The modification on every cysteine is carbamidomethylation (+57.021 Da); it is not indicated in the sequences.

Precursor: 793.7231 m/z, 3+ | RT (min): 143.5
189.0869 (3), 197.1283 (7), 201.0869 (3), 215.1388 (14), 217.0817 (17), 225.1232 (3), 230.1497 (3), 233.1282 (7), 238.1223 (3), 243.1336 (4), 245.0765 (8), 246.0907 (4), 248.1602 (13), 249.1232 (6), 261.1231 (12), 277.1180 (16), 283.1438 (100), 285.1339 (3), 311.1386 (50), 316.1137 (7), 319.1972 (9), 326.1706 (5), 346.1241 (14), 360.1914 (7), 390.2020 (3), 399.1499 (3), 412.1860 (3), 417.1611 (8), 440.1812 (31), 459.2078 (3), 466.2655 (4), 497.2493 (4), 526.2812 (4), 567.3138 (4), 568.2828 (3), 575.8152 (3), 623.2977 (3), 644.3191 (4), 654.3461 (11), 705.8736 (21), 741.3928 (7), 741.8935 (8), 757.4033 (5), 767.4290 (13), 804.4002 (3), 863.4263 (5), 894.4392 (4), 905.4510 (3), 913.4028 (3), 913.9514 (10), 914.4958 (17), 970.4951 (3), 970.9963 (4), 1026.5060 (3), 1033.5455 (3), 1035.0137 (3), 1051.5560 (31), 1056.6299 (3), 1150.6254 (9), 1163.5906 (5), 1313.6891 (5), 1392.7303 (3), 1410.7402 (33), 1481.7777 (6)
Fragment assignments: y2 at 248.1602, y3 at 319.1972, y4 at 466.2655, y5 at 567.3138, y6 at 654.3461, y7 at 767.4290, y8 at 914.4958, y9 at 1051.5560, y9 2+ at 526.2812, y10 at 1150.6254, y10 2+ at 575.8152, y11 at 1313.6891, y12 at 1410.7402, y12 2+ at 705.8736, y13 at 1481.7777, y13 2+ at 741.3928, y16 2+ at 913.9514, y17 2+ at 970.4951, y18 2+ at 1035.0137, b2 at 311.1386, b3 at 440.1812, y2-H2O at 230.1497, y4-NH3 2+ at 225.1232, y9-H2O at 1033.5455, y12-H2O at 1392.7303, y18-NH3 2+ at 1026.5060, a2 at 283.1438, a3 at 412.1860, int(ST) at 189.0869, int(IT-H2O) at 197.1283, int(EA) at 201.0869, int(IT) at 215.1388, int(TD) at 217.0817, int(PY-CO) at 233.1282, int(EI) at 243.1336, int(DE) at 245.0765, int(TF) at 249.1232, int(PY) at 261.1231, int(FE) at 277.1180, int(HF) at 285.1339, int(DEA) at 316.1137, int(TDE) at 346.1241, int(PYV) at 360.1914, int(FEI) at 390.2020, int(TDEA) at 417.1611, int(EITD) at 459.2078, int(PYVH) at 497.2493, int(PYVHF) at 644.3191, int(PYVHFL) at 757.4033, y13 2+ M+1 at 741.8935, y17 2+ M+1 at 970.9963
Best hit: YFEITDEAPYVHFLSTFATK - 99%
Molecular formula: C114H159N23O33; Theoretical neutral mass: 2378.1471 Da; Precursor mass error: +0.2 ppm; From protein: Coronin (coro1ca, A0A8P4KB27); Location: 1049-1068; Measured neutral mass: 2378.147 Da; Order not fixed by the main ion series: Y1-F2, T5-E7, T19-K20

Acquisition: The sample comes from Dicentrarchus labrax. Sample details: material: liver; time: 85 days of feeding. The protease used was trypsin. Instrument used: Q Exactive.